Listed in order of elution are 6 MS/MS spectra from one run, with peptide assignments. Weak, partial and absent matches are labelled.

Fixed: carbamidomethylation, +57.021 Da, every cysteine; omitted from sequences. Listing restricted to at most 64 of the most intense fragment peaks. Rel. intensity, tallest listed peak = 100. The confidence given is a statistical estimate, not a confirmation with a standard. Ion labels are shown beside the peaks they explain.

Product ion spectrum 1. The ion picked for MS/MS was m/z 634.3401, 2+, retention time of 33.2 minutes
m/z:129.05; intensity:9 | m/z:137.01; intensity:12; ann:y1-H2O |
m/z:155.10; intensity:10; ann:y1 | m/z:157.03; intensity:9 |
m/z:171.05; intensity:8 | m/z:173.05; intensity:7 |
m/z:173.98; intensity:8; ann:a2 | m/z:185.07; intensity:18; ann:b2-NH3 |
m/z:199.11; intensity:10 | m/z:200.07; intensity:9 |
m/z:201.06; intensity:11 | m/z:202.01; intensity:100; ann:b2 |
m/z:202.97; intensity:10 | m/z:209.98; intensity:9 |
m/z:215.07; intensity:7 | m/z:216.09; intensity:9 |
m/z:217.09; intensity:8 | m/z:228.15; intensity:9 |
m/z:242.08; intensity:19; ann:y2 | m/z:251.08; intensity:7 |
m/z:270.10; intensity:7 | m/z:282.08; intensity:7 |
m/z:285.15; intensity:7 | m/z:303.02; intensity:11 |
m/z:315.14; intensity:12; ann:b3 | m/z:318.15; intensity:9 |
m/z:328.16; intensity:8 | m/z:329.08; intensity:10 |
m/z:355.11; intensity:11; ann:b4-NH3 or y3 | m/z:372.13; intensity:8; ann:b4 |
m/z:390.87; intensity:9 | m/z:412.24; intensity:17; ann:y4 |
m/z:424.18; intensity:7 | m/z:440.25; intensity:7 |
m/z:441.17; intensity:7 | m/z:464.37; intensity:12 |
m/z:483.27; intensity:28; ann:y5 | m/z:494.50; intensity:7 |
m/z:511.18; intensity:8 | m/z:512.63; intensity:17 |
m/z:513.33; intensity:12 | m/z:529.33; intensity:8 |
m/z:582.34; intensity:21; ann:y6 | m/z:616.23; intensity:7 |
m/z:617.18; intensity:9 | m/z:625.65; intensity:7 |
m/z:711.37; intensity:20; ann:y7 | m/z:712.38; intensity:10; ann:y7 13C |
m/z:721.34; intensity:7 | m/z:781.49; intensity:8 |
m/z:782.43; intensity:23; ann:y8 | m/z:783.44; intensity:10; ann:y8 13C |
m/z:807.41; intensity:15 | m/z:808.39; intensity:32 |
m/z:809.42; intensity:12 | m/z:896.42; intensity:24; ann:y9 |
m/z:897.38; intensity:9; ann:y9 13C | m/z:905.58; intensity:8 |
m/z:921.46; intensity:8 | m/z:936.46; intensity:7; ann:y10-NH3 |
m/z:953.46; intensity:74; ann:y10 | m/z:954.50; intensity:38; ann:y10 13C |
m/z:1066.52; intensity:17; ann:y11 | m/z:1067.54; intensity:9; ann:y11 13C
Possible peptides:
  SNIGNAEVAGLSK[+8.0142], probability 0.99
Elemental formula: C46[13C]6H90N14[15N]2O20 | Backbone bonds with an ion: 10 of 12 | Organism: Saccharomyces cerevisiae

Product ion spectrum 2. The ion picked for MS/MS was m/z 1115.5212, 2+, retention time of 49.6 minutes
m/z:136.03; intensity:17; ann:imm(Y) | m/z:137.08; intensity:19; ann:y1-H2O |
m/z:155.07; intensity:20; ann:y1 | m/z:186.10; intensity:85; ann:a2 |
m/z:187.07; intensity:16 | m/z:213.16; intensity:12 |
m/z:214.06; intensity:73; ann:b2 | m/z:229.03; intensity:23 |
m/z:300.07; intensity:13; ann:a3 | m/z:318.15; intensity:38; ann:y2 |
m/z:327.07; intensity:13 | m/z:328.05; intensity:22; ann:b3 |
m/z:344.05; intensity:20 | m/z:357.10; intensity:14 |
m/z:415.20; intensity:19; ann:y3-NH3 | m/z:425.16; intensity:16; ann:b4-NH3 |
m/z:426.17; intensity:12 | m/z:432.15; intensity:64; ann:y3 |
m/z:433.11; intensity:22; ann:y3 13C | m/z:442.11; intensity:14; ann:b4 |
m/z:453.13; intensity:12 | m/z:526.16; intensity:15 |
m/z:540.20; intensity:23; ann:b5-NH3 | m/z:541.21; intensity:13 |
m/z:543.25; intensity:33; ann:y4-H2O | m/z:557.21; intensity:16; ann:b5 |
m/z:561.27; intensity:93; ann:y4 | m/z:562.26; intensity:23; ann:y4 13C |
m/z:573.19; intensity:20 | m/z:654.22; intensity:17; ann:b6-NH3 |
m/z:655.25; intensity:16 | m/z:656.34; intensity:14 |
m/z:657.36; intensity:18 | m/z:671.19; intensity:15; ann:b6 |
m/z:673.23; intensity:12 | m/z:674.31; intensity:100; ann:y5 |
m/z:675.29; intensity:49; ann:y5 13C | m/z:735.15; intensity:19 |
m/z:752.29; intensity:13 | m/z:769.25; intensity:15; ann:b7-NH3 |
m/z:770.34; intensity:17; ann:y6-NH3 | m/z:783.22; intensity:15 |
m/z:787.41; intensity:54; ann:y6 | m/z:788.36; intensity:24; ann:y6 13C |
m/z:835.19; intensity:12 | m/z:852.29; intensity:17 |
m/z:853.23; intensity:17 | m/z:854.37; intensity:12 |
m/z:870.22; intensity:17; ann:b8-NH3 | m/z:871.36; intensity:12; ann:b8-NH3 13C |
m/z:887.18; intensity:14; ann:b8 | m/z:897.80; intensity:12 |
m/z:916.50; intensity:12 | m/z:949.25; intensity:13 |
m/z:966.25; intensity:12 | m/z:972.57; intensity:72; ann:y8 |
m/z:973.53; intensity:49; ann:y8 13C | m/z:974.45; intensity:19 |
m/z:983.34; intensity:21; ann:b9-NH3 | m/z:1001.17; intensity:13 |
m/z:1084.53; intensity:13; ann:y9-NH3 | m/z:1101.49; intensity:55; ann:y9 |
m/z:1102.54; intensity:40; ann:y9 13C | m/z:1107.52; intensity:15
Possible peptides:
  NVNNDNDTLEEGQILENYK[+8.0142], probability 0.99
Elemental formula: C86[13C]6H144N24[15N]2O38 | Backbone bonds with an ion: 14 of 18 | Organism: Saccharomyces cerevisiae

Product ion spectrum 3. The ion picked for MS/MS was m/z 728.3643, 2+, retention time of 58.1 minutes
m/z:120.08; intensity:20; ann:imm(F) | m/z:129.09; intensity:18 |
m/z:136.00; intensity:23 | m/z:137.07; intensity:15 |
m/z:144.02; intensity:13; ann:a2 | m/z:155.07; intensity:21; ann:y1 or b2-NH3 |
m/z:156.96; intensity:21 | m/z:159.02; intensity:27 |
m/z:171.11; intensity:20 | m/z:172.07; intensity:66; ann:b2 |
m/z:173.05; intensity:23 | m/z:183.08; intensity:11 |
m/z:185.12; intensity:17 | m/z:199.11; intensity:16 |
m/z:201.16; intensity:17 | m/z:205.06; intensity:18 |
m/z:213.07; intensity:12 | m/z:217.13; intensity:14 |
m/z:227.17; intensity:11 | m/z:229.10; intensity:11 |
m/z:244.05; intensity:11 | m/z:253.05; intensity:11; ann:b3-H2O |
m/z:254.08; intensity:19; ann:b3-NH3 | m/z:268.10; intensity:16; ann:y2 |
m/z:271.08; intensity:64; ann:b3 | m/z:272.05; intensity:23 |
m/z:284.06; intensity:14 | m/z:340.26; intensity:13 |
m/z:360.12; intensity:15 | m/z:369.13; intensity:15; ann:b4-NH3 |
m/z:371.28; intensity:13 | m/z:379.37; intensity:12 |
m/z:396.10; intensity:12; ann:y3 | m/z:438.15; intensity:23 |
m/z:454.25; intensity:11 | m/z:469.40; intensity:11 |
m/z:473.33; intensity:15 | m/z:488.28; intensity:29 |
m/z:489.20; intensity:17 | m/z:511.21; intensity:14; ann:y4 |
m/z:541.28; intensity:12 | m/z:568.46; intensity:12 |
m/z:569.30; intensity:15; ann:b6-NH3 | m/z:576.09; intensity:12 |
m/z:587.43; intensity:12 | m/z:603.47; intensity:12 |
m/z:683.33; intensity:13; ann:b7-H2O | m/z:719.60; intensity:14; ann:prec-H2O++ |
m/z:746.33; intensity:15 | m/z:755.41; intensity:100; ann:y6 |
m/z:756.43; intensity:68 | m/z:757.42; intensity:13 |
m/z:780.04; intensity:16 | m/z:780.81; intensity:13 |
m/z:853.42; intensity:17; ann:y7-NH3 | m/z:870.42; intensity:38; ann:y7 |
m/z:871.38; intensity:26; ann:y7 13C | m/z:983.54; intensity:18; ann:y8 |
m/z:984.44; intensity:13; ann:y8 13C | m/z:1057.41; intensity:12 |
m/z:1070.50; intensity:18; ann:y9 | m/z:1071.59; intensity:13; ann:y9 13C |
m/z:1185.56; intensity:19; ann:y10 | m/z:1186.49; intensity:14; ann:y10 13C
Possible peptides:
  NGVDSLDPFDQIK[+8.0142], probability 0.99
Elemental formula: C57[13C]6H98N14[15N]2O23 | Backbone bonds with an ion: 9 of 12 | Organism: Saccharomyces cerevisiae

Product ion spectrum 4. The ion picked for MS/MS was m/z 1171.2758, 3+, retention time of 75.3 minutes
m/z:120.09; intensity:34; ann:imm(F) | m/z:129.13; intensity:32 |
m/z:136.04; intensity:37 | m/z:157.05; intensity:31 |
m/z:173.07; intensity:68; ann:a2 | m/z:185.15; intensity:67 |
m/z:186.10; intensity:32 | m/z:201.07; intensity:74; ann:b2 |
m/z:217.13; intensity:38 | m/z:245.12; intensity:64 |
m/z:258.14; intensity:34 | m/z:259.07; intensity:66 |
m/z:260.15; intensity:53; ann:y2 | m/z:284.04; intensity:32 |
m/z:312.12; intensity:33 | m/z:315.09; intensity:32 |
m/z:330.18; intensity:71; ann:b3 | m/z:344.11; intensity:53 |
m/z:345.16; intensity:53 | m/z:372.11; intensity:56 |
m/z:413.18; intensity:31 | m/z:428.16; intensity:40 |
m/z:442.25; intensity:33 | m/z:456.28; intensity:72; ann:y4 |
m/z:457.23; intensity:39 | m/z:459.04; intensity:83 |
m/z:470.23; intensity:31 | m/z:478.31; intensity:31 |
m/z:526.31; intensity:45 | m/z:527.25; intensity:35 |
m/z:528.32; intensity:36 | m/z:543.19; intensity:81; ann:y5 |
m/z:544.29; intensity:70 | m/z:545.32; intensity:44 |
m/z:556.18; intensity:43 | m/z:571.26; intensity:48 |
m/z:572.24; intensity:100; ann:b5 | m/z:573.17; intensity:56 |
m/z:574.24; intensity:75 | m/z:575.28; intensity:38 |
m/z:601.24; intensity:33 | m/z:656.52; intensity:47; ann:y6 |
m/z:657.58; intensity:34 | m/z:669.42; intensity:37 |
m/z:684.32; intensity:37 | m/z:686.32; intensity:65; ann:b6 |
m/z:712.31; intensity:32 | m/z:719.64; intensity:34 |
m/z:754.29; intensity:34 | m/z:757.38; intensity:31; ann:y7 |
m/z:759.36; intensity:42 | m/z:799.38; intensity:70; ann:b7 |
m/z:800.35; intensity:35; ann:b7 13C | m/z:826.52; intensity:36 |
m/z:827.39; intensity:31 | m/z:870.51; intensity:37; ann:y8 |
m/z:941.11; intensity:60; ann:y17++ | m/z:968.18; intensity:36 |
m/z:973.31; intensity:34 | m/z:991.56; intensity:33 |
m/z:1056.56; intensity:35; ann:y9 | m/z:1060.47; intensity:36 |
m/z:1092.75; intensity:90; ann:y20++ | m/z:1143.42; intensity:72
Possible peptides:
  SLEEINIGQELTGFVNN[+0.9840]SSGNHLWLTISPVLK via the M+1 peak, probability 0.45
  SLEEINIGQELTGFVN[+0.9840]NSSGNHLWLTISPVLK via the M+1 peak, probability 0.25
  SLEEINIGQELTGFVNNSSGN[+0.9840]HLWLTISPVLK via the M+1 peak, probability 0.15
Organism: Saccharomyces cerevisiae

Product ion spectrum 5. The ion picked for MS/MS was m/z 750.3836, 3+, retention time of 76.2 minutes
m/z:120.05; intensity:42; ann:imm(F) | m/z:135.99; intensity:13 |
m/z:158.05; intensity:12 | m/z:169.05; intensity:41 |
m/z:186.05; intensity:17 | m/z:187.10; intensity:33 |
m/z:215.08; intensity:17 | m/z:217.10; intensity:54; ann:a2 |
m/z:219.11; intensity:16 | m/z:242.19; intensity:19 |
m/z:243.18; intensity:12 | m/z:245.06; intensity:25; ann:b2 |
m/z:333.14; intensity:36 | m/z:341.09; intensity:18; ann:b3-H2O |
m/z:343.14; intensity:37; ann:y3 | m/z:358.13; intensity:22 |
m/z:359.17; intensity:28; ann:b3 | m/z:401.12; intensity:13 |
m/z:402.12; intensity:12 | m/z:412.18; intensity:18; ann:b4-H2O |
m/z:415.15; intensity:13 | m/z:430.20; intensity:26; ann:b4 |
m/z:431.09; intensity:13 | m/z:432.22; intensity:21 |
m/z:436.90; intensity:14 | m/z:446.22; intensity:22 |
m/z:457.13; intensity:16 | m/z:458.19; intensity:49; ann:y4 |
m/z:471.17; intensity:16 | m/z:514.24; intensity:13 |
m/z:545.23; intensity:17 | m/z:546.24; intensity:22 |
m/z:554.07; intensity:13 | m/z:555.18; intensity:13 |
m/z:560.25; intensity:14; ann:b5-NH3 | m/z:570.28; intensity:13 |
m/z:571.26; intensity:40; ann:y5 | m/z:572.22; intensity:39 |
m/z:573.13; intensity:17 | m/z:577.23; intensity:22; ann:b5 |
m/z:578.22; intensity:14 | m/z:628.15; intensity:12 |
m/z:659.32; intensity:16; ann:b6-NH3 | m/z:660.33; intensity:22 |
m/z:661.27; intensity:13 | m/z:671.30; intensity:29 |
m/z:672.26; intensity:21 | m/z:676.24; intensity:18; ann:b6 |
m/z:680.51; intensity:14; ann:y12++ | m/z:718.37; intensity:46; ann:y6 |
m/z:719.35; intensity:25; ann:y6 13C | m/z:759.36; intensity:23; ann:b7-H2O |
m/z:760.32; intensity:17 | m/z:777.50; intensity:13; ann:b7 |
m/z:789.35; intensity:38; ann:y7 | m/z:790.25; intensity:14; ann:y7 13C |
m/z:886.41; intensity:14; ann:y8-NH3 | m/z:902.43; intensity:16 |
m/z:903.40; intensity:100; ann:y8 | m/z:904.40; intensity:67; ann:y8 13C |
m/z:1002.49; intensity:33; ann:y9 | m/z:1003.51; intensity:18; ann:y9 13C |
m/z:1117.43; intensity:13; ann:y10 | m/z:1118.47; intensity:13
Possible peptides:
  LMNAFVTIQNDVNAFIDSTK[+8.0142], probability 0.99
Elemental formula: C93[13C]6H157N23[15N]2O32S | Backbone bonds with an ion: 15 of 19 | Organism: Saccharomyces cerevisiae

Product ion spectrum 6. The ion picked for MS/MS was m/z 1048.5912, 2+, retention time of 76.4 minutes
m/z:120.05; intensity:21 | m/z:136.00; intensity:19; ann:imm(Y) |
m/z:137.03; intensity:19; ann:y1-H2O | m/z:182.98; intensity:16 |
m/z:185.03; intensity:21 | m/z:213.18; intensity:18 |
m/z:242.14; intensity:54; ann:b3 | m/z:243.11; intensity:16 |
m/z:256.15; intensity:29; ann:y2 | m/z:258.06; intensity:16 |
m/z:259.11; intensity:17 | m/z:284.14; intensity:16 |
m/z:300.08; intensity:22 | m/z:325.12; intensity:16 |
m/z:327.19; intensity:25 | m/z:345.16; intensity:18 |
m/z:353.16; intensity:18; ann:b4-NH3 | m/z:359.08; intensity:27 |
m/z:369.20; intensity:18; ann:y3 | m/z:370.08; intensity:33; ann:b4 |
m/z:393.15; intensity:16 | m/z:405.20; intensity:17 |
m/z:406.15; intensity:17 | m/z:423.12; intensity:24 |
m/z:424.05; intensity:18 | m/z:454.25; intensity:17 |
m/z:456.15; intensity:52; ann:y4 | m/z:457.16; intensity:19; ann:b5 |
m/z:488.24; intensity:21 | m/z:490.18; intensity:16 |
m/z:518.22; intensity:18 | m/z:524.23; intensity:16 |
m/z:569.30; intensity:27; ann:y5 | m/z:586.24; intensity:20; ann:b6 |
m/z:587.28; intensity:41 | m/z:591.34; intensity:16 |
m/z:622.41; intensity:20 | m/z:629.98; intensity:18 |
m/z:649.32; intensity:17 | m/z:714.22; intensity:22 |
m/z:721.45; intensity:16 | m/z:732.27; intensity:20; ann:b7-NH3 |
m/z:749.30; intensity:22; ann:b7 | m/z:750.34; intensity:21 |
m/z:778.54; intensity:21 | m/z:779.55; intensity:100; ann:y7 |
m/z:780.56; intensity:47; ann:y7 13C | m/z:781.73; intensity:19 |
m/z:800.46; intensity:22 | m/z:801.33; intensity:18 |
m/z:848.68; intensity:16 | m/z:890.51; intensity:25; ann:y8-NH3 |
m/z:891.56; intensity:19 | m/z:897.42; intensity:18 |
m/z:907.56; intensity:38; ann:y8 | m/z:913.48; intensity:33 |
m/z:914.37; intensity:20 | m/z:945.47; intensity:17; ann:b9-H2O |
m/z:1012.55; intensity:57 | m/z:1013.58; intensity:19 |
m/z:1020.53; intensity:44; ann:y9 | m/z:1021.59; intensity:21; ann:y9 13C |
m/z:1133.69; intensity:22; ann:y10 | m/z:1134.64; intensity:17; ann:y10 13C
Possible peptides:
  AGLQSEYVDLLQPLLSLTK[+8.0142], probability 0.99
Elemental formula: C89[13C]6H158N20[15N]2O30 | Backbone bonds with an ion: 13 of 18 | Organism: Saccharomyces cerevisiae

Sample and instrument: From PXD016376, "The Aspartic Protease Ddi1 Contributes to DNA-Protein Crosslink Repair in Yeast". Sample from Saccharomyces cerevisiae. Enzyme used for proteolysis: trypsin. Spectra were recorded on Orbitrap Fusion using HCD fragmentation. MS2 resolution: low (0.5 m/z tolerance).